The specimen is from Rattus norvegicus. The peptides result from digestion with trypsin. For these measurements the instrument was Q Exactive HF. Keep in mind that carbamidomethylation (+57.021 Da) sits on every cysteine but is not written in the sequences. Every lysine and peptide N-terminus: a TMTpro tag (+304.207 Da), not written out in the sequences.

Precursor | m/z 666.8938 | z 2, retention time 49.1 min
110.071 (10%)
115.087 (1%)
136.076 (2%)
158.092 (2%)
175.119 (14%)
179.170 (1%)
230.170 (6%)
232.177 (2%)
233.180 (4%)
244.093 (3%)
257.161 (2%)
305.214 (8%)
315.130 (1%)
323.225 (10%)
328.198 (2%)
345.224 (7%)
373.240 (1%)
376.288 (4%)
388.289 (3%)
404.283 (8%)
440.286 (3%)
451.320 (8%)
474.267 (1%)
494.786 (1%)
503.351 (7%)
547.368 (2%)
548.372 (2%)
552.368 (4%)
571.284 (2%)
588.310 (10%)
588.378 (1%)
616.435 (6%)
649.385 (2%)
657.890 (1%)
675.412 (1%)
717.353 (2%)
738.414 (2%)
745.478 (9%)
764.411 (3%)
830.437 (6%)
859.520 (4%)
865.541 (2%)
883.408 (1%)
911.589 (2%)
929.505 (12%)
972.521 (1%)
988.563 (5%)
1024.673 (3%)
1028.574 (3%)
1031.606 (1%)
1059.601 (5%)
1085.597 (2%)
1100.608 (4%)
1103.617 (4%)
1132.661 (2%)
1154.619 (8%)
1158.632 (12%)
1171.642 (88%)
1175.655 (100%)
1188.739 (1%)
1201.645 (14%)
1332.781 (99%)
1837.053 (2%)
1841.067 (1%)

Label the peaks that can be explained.
175.119 y1
345.224 y3
474.267 y4
588.310 y5
717.353 y6
830.437 y7
929.505 y8
404.283 b1
503.351 b2
616.435 b3
745.478 b4
859.520 b5
988.563 b6
1059.601 b7
158.092 y1-NH3
257.161 y2-NH3
328.198 y3-NH3
571.284 y5-NH3
376.288 a1
1031.606 a7
657.890 prec-H2O^2+
1332.781 prec
315.130 internal NEA
305.214 intact tag

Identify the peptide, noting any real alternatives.
  VVLENEAVR (99%)

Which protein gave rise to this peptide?
Coatomer subunit gamma-2 (Copg2, D4ABY2), residues 479 to 487.